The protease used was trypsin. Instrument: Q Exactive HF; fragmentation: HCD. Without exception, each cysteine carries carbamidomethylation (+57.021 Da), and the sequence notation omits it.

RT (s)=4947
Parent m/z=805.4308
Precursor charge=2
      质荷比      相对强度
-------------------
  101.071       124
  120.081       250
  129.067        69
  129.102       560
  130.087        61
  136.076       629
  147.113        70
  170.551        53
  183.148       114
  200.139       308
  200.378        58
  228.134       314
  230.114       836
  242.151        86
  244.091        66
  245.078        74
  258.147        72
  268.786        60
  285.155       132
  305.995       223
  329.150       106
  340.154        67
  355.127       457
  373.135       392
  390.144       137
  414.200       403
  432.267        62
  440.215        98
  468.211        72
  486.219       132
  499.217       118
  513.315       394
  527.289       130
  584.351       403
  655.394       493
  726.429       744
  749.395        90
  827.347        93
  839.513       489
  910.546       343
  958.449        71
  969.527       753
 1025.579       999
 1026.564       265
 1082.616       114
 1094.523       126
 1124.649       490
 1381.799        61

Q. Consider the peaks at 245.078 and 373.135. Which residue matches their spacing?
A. It works out to 128.057, which fits glutamine (Q) (residue mass 128.059).

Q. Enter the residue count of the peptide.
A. Peptide length = 16 residues.

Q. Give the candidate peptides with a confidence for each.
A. EDQLVDALAAAPIAGR (0.99)

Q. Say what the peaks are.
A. imm. Q 101.071, int(AG) 129.067, int(QL) 242.151, b2 245.078, b3-H2O 355.127, b3 373.135, b4-H2O 468.211, b4 486.219, y5 513.315, y6 584.351, y7 655.394, y8 726.429, y9 839.513, y10 910.546, y11 1025.579, y12 1124.649

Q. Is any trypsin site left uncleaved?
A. Missed sites: 0.

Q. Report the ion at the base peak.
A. The signal at m/z 1025.579 corresponds to y11, namely the last 11 residues (DALAAAPIAGR), charge 1+.

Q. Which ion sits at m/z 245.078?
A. Assignment for m/z 245.078: b2, i.e. the first 2 residues (ED), charge 1+.

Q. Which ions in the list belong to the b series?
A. b2, b3 and b4.